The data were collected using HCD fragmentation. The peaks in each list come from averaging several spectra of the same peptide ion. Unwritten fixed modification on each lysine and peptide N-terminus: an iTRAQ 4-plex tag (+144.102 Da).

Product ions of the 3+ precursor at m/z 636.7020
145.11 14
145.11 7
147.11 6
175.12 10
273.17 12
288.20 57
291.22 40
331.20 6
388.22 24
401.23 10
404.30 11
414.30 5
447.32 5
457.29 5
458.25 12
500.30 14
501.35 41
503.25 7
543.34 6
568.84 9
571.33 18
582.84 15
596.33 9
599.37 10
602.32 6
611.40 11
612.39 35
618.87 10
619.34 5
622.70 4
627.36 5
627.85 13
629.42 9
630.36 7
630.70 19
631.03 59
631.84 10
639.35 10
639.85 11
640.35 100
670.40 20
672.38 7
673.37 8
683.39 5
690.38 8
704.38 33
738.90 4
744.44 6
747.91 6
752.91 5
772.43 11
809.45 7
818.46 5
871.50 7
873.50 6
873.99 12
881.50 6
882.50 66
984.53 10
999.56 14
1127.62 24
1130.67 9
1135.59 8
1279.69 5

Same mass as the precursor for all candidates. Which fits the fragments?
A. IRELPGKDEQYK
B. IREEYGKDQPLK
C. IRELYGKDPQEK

Candidate B, IREEYGKDQPLK. Totals of matched b and y ions: 7 for A, 17 for B and 6 for C.

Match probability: 0.99
Assigned peaks: 291.22 y1+, 404.30 y2+, 501.35 y3+, 629.42 y4+, 744.44 y5+, 618.87 y8++, 683.39 y9++, 747.91 y10++, 414.30 b2+, 543.34 b3+, 672.38 b4+, 582.84 b7++, 1279.69 b8+, 640.35 b8++, 704.38 b9++, 752.91 b10++, 809.45 b11++, 611.40 y4-H2O+, 612.39 y4-NH3+, 738.90 y10-H2O++, 631.84 b8-NH3++, 630.70 prec-H2O+++, 631.03 prec-NH3+++, 145.11 tag ion